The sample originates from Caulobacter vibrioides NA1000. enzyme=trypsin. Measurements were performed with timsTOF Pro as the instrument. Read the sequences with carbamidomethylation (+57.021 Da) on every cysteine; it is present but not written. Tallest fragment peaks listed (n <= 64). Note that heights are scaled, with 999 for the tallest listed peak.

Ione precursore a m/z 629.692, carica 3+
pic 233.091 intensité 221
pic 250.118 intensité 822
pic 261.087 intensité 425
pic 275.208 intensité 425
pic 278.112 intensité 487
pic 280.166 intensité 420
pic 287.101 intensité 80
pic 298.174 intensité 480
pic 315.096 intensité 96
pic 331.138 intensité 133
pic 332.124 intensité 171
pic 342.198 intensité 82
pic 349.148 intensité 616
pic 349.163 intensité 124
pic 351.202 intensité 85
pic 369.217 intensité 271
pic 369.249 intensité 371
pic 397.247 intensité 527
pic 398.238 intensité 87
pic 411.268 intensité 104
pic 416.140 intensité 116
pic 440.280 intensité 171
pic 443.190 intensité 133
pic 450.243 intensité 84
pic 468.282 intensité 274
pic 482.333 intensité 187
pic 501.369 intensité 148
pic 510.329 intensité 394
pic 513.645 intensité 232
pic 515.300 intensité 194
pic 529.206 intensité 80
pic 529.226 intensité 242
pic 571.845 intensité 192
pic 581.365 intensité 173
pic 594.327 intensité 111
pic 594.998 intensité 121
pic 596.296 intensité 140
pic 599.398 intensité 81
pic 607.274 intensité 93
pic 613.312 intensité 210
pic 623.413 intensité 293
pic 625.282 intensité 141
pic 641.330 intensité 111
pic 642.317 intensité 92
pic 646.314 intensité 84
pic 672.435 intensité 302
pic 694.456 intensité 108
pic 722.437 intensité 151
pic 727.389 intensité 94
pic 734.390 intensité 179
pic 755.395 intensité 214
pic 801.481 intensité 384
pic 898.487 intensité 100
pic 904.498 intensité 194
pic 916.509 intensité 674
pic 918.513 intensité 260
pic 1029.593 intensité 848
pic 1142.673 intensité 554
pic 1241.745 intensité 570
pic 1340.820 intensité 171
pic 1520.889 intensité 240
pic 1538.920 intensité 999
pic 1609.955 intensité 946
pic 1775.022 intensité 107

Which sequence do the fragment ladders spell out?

With a charge of 3+, the precursor at m/z 629.692 amounts to 1886.054 Da as a neutral molecule.

y ladder (C-terminus first), start = water + proton (19.018):
y2 275.208: +256.190 = possibly K + K
y4 501.369: +226.161 = possibly L/I + L/I
y6 672.435: +171.066 = a gap that fits G + N (order open)
y7 801.481: +129.046 = E
y8 916.509: +115.028 = D
y9 1029.593: +113.084 = L/I
y10 1142.673: +113.080 = L/I
y11 1241.745: +99.072 = V
y12 1340.820: +99.075 = V
y14 1538.920: +198.100 = a gap that fits P + T (order open)
y15 1609.955: +71.035 = A
From: last y ion; to: whole peptide (MH+); difference: 277.11 = a gap that fits N + Y (order open)

b series, read from the N-terminus, starting from a proton (1.007):
b2 278.112: +277.105 = a gap that fits N + Y (order open)
b3 349.148: +71.036 = A
b 646.314: +297.166 = a stretch of undetermined residues

That gives (277.105 Da)A(198.100 Da)VVLLDE(171.066 Da)(226.161 Da)(256.190 Da); these steps do not settle the rest. Leu and Ile weigh the same, so both are written L.

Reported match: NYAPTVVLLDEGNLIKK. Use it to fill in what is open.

Gap 277.105 -> NY (277.106)
Gap 198.100 -> PT (198.100)
Gap 171.066 -> GN (171.064)
Gap 226.161 -> LI (226.168)
Gap 256.190 -> KK (256.190)
The peptide's calculated mass is 1886.051 Da.

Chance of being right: 99%
Fragment annotation: y_14 1538.92 | y_15 1609.96 | y_9 1029.59 | a_2 250.12 | y_8 916.51 | b_3 349.15 | y_11 1241.75 | y_10 1142.67 | internal-PTVV 397.25 | b_2 278.11 | internal-PTV 298.17 | b_2-NH3 261.09 | y_2 275.21 | internal-PTV-H2O 280.17 | internal-PTVVL 510.33 | y_7 801.48 | y_6 672.44 | internal-PTVVLL 623.41 | y_14-H2O 1520.89 | y_14^3 513.65 | y_9^2 515.30 | y_10^2 571.85 | b_3-NH3 332.12 | y_12 1340.82 | y_4 501.37 | b_3-H2O 331.14 | internal-DEGN 416.14 | y_8-H2O 898.49 | b_7-H2O 727.39 | internal-GNLI 398.24 | y_8-NH3^2 450.24 | b_6 646.31